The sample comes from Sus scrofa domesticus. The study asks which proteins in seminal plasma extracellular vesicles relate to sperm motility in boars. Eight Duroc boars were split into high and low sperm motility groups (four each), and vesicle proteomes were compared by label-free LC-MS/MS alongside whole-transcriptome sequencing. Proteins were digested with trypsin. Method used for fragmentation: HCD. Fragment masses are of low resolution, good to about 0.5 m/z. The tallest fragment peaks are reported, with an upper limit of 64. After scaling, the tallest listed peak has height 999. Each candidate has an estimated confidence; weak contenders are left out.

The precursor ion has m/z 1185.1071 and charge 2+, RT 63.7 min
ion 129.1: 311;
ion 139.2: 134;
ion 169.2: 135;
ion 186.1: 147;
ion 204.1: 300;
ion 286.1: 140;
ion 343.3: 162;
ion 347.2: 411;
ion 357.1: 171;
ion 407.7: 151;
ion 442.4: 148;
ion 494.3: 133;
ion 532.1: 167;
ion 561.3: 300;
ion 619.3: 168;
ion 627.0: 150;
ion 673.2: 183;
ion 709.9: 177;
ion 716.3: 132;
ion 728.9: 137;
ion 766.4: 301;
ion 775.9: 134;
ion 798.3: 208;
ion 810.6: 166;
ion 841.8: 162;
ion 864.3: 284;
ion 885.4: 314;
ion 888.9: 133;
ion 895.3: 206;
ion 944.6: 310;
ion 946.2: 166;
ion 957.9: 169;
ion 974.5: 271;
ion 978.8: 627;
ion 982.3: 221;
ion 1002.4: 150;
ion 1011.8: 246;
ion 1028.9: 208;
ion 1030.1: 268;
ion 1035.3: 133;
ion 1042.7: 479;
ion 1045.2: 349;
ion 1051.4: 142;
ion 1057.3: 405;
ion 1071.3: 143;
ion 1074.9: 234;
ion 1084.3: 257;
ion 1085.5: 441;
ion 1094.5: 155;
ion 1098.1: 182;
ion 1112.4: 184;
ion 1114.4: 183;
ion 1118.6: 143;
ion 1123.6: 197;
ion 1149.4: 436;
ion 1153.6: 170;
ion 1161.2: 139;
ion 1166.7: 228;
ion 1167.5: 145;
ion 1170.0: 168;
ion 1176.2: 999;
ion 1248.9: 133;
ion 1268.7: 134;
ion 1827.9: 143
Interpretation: (+27.99)-SLGKFC(+57.02)EGLSILNRGSSGMTVK
Reliability: outside chance
Other contenders: S(+27.99)LGKFC(+57.02)EGLSILNRGSSGMTVK [outside chance]
Localization is not certain.
Measured neutral mass: 2368.200 Da
Peaks accounted for (first sequence): y1-H2O (129.1), b3 (286.1), y3 (347.2), b5 (561.3), y8 (766.4), y18(2+) (978.8), b9-H2O (1002.4), y19(2+) (1042.7), y20(2+) (1071.3), y11 (1149.4), precursor-H2O(2+) (1176.2)